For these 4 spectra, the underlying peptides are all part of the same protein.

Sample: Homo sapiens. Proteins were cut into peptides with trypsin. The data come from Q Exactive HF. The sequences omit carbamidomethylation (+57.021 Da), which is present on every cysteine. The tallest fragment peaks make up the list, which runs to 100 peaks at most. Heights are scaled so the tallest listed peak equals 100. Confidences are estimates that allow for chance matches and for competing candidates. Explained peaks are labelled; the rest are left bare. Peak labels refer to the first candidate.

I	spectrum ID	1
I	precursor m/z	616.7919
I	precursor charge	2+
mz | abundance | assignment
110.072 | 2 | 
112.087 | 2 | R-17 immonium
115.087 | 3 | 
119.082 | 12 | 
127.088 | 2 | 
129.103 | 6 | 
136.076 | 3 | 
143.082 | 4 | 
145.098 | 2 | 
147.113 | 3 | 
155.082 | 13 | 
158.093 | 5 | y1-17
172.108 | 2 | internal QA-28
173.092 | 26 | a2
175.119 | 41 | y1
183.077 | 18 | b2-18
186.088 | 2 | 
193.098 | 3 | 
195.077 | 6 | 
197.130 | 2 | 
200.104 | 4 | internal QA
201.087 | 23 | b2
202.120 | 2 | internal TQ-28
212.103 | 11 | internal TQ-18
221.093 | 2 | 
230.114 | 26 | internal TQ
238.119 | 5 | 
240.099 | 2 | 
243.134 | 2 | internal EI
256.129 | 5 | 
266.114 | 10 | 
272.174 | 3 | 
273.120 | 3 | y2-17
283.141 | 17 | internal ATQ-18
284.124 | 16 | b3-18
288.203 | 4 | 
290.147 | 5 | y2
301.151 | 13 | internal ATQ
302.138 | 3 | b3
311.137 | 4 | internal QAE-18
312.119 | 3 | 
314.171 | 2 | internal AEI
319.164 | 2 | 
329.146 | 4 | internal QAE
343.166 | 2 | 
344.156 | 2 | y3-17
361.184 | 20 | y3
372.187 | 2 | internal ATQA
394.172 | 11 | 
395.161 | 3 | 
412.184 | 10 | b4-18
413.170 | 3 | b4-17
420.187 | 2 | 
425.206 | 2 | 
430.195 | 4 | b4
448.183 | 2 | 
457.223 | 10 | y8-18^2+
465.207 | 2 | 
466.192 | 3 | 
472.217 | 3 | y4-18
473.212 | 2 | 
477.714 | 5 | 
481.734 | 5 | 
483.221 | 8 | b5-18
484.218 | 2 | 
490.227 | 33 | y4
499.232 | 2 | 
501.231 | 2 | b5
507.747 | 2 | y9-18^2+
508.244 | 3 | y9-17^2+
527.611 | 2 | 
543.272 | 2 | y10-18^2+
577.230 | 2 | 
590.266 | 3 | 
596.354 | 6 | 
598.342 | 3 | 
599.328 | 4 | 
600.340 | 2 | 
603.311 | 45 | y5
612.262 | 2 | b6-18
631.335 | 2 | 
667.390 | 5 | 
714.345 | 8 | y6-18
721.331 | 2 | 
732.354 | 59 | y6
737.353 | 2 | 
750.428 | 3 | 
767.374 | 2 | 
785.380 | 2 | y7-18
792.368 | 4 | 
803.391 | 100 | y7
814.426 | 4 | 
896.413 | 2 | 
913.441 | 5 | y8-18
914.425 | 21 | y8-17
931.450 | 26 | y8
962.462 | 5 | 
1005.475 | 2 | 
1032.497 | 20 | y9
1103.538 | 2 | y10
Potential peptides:
- EATQAEIEADR	0.99

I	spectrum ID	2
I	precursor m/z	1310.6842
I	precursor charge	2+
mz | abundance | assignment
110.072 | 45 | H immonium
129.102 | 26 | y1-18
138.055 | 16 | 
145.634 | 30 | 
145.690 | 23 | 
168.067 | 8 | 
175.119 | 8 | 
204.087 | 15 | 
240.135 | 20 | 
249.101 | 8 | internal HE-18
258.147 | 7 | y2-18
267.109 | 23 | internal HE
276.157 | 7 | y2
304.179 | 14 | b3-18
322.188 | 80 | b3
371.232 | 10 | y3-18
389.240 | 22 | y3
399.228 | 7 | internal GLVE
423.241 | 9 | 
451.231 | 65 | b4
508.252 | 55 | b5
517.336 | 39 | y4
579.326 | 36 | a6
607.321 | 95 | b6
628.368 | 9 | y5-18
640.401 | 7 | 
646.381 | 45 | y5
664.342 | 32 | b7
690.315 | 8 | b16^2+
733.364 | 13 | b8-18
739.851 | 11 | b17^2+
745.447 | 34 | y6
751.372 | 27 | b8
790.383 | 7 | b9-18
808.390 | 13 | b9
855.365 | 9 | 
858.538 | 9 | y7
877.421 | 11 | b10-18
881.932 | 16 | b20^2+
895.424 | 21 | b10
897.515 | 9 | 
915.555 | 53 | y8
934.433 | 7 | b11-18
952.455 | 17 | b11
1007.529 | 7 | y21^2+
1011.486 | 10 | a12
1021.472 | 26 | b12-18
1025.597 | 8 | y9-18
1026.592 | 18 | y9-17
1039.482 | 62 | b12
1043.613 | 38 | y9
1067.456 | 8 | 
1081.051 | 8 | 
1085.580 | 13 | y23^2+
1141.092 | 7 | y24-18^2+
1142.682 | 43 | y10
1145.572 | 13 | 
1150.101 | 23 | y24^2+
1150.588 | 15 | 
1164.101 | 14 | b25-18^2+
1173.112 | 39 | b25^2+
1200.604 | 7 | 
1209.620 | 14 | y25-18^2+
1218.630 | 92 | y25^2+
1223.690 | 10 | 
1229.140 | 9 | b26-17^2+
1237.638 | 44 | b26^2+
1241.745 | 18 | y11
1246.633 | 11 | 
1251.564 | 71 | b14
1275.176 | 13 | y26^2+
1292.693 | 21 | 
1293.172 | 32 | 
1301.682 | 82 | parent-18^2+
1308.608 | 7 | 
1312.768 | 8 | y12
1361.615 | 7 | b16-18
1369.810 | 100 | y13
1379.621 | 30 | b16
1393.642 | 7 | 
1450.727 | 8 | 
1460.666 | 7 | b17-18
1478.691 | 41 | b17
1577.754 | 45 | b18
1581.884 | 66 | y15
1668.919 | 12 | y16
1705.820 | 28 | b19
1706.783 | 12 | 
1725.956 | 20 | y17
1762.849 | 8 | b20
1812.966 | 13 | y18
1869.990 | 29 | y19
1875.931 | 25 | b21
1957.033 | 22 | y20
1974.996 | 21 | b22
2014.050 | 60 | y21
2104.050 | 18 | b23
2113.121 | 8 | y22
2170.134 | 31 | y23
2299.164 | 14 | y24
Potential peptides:
- ALHEGVGSGSGSPDGAVVQGLVEKLEK	0.99

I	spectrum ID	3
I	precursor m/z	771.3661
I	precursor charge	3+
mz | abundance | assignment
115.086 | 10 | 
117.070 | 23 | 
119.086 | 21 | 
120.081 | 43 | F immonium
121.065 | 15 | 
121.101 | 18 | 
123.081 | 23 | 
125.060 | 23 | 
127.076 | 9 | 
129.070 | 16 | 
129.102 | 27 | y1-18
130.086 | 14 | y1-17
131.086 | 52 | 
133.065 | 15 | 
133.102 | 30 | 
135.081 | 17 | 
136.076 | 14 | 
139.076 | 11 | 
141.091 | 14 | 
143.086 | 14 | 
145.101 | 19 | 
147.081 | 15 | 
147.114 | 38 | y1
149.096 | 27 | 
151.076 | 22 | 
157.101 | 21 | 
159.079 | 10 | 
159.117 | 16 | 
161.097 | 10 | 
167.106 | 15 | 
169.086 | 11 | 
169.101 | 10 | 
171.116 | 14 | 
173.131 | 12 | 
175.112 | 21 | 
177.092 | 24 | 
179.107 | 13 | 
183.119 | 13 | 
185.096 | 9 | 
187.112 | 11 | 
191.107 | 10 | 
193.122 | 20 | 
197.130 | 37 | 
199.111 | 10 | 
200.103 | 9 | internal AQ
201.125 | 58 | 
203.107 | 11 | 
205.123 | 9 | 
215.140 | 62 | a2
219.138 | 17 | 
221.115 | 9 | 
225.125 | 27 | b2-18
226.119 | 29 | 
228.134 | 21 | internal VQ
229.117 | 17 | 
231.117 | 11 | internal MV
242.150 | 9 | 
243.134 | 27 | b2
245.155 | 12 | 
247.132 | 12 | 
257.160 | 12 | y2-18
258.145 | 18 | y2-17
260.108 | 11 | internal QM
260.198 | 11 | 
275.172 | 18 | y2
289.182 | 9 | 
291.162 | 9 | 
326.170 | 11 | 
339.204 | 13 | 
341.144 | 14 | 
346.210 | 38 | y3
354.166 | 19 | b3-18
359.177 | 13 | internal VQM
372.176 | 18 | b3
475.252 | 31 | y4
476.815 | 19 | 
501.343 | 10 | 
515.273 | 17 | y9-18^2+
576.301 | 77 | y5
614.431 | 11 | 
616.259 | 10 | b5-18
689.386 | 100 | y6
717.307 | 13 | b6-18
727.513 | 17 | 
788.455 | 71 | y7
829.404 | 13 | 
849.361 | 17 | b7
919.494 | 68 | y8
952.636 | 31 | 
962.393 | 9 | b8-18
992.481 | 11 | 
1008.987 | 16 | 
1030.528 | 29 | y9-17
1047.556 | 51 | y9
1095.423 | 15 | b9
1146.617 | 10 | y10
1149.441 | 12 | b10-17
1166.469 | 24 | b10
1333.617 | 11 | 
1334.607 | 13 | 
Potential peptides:
- ELEFDTNMDAVQMVITEAQK	0.99

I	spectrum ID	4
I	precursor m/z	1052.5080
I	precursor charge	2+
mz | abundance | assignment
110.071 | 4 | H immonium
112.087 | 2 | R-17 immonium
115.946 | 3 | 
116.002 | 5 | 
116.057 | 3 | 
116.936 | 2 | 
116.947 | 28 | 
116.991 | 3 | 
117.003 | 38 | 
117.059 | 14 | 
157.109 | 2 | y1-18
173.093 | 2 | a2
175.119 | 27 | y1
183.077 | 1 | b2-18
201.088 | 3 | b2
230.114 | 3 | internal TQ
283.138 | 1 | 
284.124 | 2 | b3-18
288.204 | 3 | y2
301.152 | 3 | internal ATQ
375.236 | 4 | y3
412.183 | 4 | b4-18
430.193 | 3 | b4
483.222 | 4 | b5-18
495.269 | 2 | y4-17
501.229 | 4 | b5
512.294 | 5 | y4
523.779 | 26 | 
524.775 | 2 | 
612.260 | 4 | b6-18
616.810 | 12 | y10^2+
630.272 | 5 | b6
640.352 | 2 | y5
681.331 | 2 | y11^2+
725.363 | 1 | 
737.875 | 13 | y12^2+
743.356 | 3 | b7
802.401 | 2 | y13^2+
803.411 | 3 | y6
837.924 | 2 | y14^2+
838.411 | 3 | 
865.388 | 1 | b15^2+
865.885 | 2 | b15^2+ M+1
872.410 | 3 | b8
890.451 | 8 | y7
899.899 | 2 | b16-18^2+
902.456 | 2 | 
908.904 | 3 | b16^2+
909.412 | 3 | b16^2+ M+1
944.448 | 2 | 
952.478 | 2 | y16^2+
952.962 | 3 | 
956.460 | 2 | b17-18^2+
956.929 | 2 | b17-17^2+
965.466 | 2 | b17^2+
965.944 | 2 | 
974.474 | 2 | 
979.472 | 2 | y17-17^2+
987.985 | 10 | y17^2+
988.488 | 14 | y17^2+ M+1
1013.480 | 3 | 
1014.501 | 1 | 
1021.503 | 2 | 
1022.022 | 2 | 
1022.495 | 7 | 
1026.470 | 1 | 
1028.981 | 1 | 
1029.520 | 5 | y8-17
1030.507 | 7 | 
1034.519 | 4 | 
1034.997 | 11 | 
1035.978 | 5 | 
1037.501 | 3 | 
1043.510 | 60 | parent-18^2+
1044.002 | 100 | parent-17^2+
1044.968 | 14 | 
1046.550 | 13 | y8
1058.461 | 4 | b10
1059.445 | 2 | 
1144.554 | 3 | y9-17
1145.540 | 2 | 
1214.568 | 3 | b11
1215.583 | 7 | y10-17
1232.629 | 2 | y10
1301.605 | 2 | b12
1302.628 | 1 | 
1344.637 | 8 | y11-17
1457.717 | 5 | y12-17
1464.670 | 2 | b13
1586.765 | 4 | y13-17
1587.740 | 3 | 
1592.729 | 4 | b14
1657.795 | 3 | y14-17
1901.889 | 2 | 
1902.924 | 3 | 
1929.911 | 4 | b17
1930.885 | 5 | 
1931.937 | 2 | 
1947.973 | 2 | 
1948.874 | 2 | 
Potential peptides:
- EATQAEIEADRSYQHSLR	0.99

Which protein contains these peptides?
Laminin subunit gamma-2 (LAMC2, Q13753).

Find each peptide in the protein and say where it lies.
ALHEGVGSGSGSPDGAVVQGLVEKLEK (796-822), EATQAEIEADR (833-843), EATQAEIEADRSYQHSLR (833-850), ELEFDTNMDAVQMVITEAQK (1064-1083).

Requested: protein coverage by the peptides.
The sequence coverage is 65 of 1193 residues, equal to 5%.